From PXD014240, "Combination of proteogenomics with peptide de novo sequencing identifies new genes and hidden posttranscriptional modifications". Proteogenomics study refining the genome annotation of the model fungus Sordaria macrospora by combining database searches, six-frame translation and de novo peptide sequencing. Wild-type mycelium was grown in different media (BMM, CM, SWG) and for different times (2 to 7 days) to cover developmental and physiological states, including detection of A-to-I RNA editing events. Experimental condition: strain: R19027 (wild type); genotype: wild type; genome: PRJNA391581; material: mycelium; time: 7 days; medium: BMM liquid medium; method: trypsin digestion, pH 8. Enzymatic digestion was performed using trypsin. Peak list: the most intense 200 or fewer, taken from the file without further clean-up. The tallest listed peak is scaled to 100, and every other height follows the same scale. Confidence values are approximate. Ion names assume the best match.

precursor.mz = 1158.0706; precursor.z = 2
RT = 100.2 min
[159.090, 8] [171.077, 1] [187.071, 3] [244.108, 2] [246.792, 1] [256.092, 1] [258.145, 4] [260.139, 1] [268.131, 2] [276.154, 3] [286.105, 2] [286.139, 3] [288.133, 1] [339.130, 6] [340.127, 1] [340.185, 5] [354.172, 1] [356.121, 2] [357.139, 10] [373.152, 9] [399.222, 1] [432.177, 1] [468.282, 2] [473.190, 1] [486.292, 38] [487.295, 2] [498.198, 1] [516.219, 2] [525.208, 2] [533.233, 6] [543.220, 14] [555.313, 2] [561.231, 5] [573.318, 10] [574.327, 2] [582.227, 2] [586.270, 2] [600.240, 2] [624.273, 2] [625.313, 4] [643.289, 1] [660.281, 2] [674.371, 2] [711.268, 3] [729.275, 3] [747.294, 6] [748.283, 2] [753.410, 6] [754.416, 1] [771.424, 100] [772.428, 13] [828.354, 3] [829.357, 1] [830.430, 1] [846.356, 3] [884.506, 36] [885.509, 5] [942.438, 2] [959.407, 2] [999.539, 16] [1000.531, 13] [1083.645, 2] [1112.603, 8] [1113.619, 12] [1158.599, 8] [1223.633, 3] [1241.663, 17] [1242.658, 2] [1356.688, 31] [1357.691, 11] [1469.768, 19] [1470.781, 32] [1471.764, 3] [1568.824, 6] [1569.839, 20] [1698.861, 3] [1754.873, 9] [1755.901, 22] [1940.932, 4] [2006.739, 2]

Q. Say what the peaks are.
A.
y2: 276.15
y4: 486.29
y5: 573.32
y6: 674.37
y7: 771.42
y8: 884.51
y9: 999.54
y10: 1112.60
y11: 1241.66
y12: 1356.69
y13: 1469.77
y14: 1568.82
b2: 187.07
b5: 561.23
b7: 747.29
b8: 846.36
y2-H2O: 258.15
y4-H2O: 468.28
y5-H2O: 555.31
y7-H2O: 753.41
y11-H2O: 1223.63
b3-H2O: 256.09
b4-H2O: 357.14
b5-H2O: 543.22
b6-H2O: 600.24
b7-H2O: 729.28
b8-H2O: 828.35
a5: 533.23
WG internal: 244.11
TW-CO internal: 260.14
GEV-H2O internal: 268.13
GEV internal: 286.14
TW internal: 288.13
PLE internal: 340.19
WGE internal: 373.15
GEVL internal: 399.22
DELD internal: 473.19
W immonium: 159.09
y4 iso1: 487.30
y7-H2O iso1: 754.42
y7 iso1: 772.43
b8-H2O iso1: 829.36
y8 iso1: 885.51
y11 iso1: 1242.66
y12 iso1: 1357.69
y13 iso1: 1470.78

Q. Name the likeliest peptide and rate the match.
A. ADSTWGEVLDELDLPTSPLEK - 0.99

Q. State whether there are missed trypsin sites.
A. Missed cleavages: none.